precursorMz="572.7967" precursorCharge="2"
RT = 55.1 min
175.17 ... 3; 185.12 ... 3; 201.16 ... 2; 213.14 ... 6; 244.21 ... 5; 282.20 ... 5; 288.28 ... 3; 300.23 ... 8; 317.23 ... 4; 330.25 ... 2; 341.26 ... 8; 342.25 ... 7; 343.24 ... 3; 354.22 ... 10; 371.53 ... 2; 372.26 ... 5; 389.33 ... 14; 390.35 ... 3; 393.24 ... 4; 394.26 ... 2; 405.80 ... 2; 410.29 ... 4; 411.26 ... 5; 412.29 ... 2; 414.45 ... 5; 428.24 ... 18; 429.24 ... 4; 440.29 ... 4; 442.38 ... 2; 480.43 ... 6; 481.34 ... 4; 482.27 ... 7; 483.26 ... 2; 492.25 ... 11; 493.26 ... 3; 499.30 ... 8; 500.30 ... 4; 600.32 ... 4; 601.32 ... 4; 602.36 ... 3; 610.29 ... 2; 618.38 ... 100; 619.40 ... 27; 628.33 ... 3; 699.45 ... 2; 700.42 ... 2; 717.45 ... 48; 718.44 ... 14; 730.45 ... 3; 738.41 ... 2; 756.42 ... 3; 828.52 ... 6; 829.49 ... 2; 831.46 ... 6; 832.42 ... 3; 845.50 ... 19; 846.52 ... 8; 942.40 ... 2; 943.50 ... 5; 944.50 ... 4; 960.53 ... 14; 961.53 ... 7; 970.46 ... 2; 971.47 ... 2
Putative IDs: {"SPDQVTQTLR": "probable, 90%"}
PTMs: none
Formula: C47H81N15O18
Monoisotopic mass: 1143.5884 Da
Precursor error: -8.3 ppm
Observed mass: 1143.579 Da
Fragment assignments:
175.17 ... 3 [y1]; 185.12 ... 3 [b2]; 201.16 ... 2 [none]; 213.14 ... 6 [none]; 244.21 ... 5 [none]; 282.20 ... 5 [b3-H2O]; 288.28 ... 3 [y2]; 300.23 ... 8 [b3]; 317.23 ... 4 [none]; 330.25 ... 2 [none]; 341.26 ... 8 [none]; 342.25 ... 7 [none]; 343.24 ... 3 [none]; 354.22 ... 10 [none]; 371.53 ... 2 [none]; 372.26 ... 5 [y3-NH3]; 389.33 ... 14 [y3]; 390.35 ... 3 [y3 M+1]; 393.24 ... 4 [none]; 394.26 ... 2 [none]; 405.80 ... 2 [none]; 410.29 ... 4 [none]; 411.26 ... 5 [b4-NH3]; 412.29 ... 2 [none]; 414.45 ... 5 [none]; 428.24 ... 18 [b4]; 429.24 ... 4 [b4 M+1]; 440.29 ... 4 [none]; 442.38 ... 2 [none]; 480.43 ... 6 [none]; 481.34 ... 4 [none]; 482.27 ... 7 [none]; 483.26 ... 2 [none]; 492.25 ... 11 [none]; 493.26 ... 3 [none]; 499.30 ... 8 [y4-H2O or a5]; 500.30 ... 4 [none]; 600.32 ... 4 [none]; 601.32 ... 4 [none]; 602.36 ... 3 [none]; 610.29 ... 2 [b6-H2O]; 618.38 ... 100 [y5]; 619.40 ... 27 [y5 M+1]; 628.33 ... 3 [b6]; 699.45 ... 2 [y6-H2O]; 700.42 ... 2 [none]; 717.45 ... 48 [y6]; 718.44 ... 14 [y6 M+1]; 730.45 ... 3 [none]; 738.41 ... 2 [b7-H2O]; 756.42 ... 3 [b7]; 828.52 ... 6 [y7-NH3]; 829.49 ... 2 [none]; 831.46 ... 6 [none]; 832.42 ... 3 [none]; 845.50 ... 19 [y7]; 846.52 ... 8 [y7 M+1]; 942.40 ... 2 [none]; 943.50 ... 5 [y8-NH3]; 944.50 ... 4 [none]; 960.53 ... 14 [y8]; 961.53 ... 7 [y8 M+1]; 970.46 ... 2 [b9]; 971.47 ... 2 [none]

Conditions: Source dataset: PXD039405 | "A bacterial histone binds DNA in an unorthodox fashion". The digestion used trypsin. Fragmentation | CID. Low-resolution MS/MS; allow 0.5 m/z on fragment masses.